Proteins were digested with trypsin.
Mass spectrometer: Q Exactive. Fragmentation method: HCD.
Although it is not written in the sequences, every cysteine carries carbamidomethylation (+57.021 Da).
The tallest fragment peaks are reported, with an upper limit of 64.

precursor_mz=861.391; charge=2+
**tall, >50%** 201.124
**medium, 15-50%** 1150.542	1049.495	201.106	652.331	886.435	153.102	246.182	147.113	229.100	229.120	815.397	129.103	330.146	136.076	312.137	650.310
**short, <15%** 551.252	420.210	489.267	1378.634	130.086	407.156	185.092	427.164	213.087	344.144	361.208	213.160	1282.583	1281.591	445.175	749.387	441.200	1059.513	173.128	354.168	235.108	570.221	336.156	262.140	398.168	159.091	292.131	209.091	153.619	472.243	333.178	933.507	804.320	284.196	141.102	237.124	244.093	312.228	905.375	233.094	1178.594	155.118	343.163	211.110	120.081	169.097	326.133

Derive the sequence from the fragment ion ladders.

Since the precursor at m/z 861.391 has charge 2+, its neutral mass is 1720.767 Da.

Beginning at water plus a proton (19.018), read the y ions from the C-terminus:
y1 147.113: +128.095 = K
y2 246.182: +99.069 = V
y3 361.208: +115.026 = D
y4 489.267: +128.059 = Q
y5 652.331: +163.064 = Y
y6 815.397: +163.066 = Y
y7 886.435: +71.038 = A
y8 1049.495: +163.060 = Y
y9 1150.542: +101.047 = T
y10 1281.591: +131.049 = M
y11 1378.634: +97.043 = P
How far from the last y ion to MH+? 343.14 = a stretch of undetermined residues

Take a proton (1.007) as the start and read the b series from the N-terminus:
b2 229.120: +228.113 = a mass that would fit D + L/I, or E + V, or M + P
b3 344.144: +115.024 = D
b4 441.200: +97.056 = P

So far the sequence reads [gap 228.113]DPMTYAYYQDVK, with masses in place of the unread parts.

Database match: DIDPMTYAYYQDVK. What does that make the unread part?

228.113 Da is DI, whose residues add up to 228.111.
Its calculated mass is 1720.765 Da, and the precursor gives 1720.767.

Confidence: confident
Identified fragments: 129.103: y1-H2O | 130.086: y1-NH3 | 136.076: Imm-Y | 147.113: y1 | 185.092: int DP-CO | 201.106: int PM-CO | 201.124: a2 | 211.110: b2-H2O | 213.087: int DP | 229.100: int PM | 229.120: b2 | 233.094: int MT | 235.108: int YA | 244.093: int QD | 246.182: y2 | 292.131: int YQ | 312.137: int PMT-H2O | 326.133: b3-H2O | 330.146: int PMT | 336.156: int TYA | 343.163: int QDV | 344.144: b3 | 361.208: y3 | 407.156: int YQD | 441.200: b4 | 445.175: int DPMT | 472.243: y4-NH3 | 489.267: y4 | 570.221: int YYQD | 652.331: y5 | 815.397: y6 | 886.435: y7 | 1049.495: y8 | 1150.542: y9 | 1281.591: y10 | 1282.583: y10 isotope | 1378.634: y11